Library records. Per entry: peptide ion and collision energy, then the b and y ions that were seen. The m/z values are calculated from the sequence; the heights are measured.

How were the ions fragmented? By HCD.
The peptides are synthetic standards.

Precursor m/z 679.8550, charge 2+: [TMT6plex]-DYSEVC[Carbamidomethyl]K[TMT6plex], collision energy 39
BEGIN PEAKS
345.197 = 98 [b1]
376.276 = 62 [y1]
508.260 = 37 [b2]
536.306 = 78 [y2]
595.292 = 27 [b3]
635.375 = 53 [y3]
724.335 = 100 [b4]
764.417 = 17 [y4]
823.404 = 55 [b5]
851.449 = 29 [y5]
983.434 = 21 [b6]
1014.513 = 43 [y6]
END PEAKS

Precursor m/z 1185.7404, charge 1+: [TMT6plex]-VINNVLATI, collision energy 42
BEGIN PEAKS
233.150 = 1 [y2]
329.239 = 100 [b1]
442.323 = 39 [b2]
556.366 = 52 [b3]
670.409 = 60 [b4]
769.477 = 14 [b5]
882.561 = 4 [b6]
END PEAKS

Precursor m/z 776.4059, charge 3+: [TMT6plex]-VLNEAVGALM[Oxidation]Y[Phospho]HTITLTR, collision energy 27
BEGIN PEAKS
175.119 = 26 [y1]
276.167 = 19 [y2]
329.239 = 14 [b1]
389.251 = 18 [y3]
421.248 = 14 [y7++]
442.323 = 7 [b2]
490.298 = 46 [y4]
542.763 = 19 [y8++]
603.382 = 22 [y5]
616.281 = 40 [y9++]
672.823 = 59 [y10++]
685.408 = 25 [b4]
704.430 = 43 [y6]
708.341 = 28 [y11++]
736.852 = 100 [y12++]
756.445 = 52 [b5]
786.386 = 19 [y13++]
812.394 = 38 [b12++]
821.905 = 20 [y14++]
841.489 = 24 [y7]
855.514 = 57 [b6]
862.918 = 19 [b13++]
912.535 = 17 [b7]
919.460 = 27 [b14++]
969.984 = 10 [b15++]
983.572 = 40 [b8]
999.990 = 16 [y17++]
1084.519 = 25 [y8]
1096.656 = 19 [b9]
1231.554 = 21 [y9]
1472.697 = 12 [y12]
END PEAKS

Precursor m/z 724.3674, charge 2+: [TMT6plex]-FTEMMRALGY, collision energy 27
BEGIN PEAKS
182.081 = 8 [y1]
239.103 = 20 [y2]
377.239 = 49 [b1]
478.286 = 14 [b2]
513.259 = 72 [b6++]
548.778 = 14 [b7++]
605.320 = 81 [b8++]
607.329 = 58 [b3]
633.830 = 68 [b9++]
710.365 = 16 [y6]
738.369 = 58 [b4]
841.406 = 73 [y7]
869.410 = 21 [b5]
970.448 = 29 [y8]
1071.496 = 100 [y9]
END PEAKS

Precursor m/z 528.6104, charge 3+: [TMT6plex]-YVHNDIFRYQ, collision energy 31
BEGIN PEAKS
147.076 = 6 [y1]
310.140 = 4 [y2]
315.184 = 52 [b3++]
372.206 = 37 [b4++]
393.234 = 15 [b1]
421.214 = 14 [y6++]
429.719 = 100 [b5++]
466.241 = 7 [y3]
486.261 = 14 [b6++]
492.302 = 68 [b2]
546.765 = 6 [y8++]
559.795 = 1 [b7++]
613.309 = 39 [y4]
629.361 = 16 [b3]
637.846 = 3 [b8++]
719.377 = 1 [b9++]
726.393 = 19 [y5]
841.420 = 18 [y6]
858.431 = 1 [b5]
955.463 = 18 [y7]
END PEAKS

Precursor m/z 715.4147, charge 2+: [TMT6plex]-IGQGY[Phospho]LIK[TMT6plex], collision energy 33
BEGIN PEAKS
343.254 = 88 [b1]
376.276 = 100 [y1]
400.276 = 32 [b2]
489.360 = 25 [y2]
528.334 = 30 [b3]
585.356 = 14 [b4]
602.444 = 12 [y3]
828.385 = 14 [b5]
845.474 = 10 [y4]
902.495 = 35 [y5]
941.469 = 17 [b6]
1054.554 = 39 [b7]
1087.575 = 61 [y7]
END PEAKS

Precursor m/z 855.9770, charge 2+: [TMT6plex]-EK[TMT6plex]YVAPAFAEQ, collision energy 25
BEGIN PEAKS
147.076 = 18 [y1]
276.119 = 4 [y2]
347.156 = 4 [y3]
359.213 = 5 [b1]
494.225 = 8 [y4]
525.323 = 21 [b5++]
573.850 = 3 [b6++]
609.368 = 26 [b7++]
662.314 = 29 [y6]
682.903 = 50 [b8++]
716.471 = 4 [b2]
718.421 = 62 [b9++]
733.352 = 9 [y7]
782.942 = 100 [b10++]
879.534 = 8 [b3]
978.602 = 21 [b4]
1049.640 = 43 [b5]
1217.729 = 9 [b7]
1364.798 = 8 [b8]
1435.835 = 7 [b9]
1564.878 = 5 [b10]
END PEAKS

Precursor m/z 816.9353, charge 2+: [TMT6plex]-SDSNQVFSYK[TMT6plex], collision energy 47
BEGIN PEAKS
317.202 = 41 [b1]
376.276 = 47 [y1]
432.229 = 100 [b2]
519.261 = 28 [b3]
539.339 = 16 [y2]
626.371 = 16 [y3]
633.304 = 51 [b4]
761.363 = 53 [b5]
773.440 = 11 [y4]
860.431 = 12 [b6]
872.508 = 3 [y5]
1007.500 = 3 [b7]
END PEAKS

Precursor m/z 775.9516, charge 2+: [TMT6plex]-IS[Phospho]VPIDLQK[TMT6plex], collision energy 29
BEGIN PEAKS
343.254 = 41 [b1]
376.276 = 24 [y1]
471.795 = 3 [y6++]
504.334 = 12 [y2]
510.253 = 26 [b2]
609.321 = 26 [b3]
617.418 = 66 [y3]
732.445 = 11 [y4]
845.529 = 3 [y5]
934.485 = 20 [b6]
942.582 = 100 [y6]
1041.651 = 26 [y7]
1047.569 = 2 [b7]
1175.627 = 3 [b8]
1208.649 = 4 [y8]
END PEAKS

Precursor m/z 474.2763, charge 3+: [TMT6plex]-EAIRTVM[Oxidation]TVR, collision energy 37
BEGIN PEAKS
175.119 = 100 [y1]
274.187 = 38 [y2]
350.221 = 28 [b4++]
359.213 = 50 [b1]
375.235 = 28 [y3]
400.745 = 12 [b5++]
430.250 = 98 [b2]
450.279 = 23 [b6++]
522.270 = 10 [y4]
523.797 = 9 [b7++]
543.334 = 75 [b3]
574.321 = 7 [b8++]
621.339 = 5 [y5]
722.387 = 5 [y6]
END PEAKS

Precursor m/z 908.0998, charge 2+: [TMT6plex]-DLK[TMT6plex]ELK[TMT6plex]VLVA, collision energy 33
BEGIN PEAKS
345.197 = 10 [b1]
458.281 = 3 [b2]
529.337 = 1 [b5++]
679.463 = 2 [y8++]
707.965 = 69 [b6++]
736.005 = 46 [y9++]
757.500 = 71 [b7++]
758.534 = 7 [y5]
814.042 = 100 [b8++]
815.539 = 8 [b3]
863.576 = 61 [b9++]
871.618 = 5 [y6]
944.582 = 10 [b4]
1000.660 = 4 [y7]
1057.666 = 7 [b5]
1471.002 = 5 [y9]
END PEAKS

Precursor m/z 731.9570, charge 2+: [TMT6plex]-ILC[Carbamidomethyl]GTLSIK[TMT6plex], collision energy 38
BEGIN PEAKS
343.254 = 98 [b1]
376.276 = 100 [y1]
456.338 = 53 [b2]
489.360 = 30 [y2]
576.392 = 39 [y3]
616.369 = 20 [b3]
673.390 = 15 [b4]
689.476 = 20 [y4]
774.438 = 28 [b5]
790.524 = 8 [y5]
847.545 = 29 [y6]
887.522 = 18 [b6]
974.554 = 33 [b7]
1007.576 = 36 [y7]
1120.660 = 46 [y8]
END PEAKS